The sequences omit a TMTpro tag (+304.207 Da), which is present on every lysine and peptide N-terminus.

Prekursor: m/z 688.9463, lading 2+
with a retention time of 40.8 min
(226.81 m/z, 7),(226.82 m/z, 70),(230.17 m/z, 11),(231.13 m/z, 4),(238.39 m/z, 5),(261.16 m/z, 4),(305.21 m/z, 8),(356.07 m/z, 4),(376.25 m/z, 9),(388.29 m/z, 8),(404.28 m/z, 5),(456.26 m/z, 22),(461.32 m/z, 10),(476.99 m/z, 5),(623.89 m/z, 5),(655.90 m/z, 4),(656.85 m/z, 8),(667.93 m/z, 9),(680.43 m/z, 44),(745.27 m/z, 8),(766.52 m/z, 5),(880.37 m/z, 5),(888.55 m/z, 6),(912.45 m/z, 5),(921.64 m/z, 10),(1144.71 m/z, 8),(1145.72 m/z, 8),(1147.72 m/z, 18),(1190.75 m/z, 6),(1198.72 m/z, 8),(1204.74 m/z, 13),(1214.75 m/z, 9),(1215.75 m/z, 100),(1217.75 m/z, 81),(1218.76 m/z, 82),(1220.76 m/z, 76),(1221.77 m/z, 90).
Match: ALKPSPR
Match probability: 0.90
Mods: only the fixed ones
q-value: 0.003
Order not shown by the fragments: P4-R7
Interpreted peaks: 680.43 -> precursor-NH3++; 456.26 -> y4; 921.64 -> b3; 376.25 -> b1; 305.21 -> intact tag; 888.55 -> y5

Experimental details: The sample derives from Bdellovibrio bacteriovorus HD100. Digestion: trypsin. Data were collected on Orbitrap Fusion Lumos.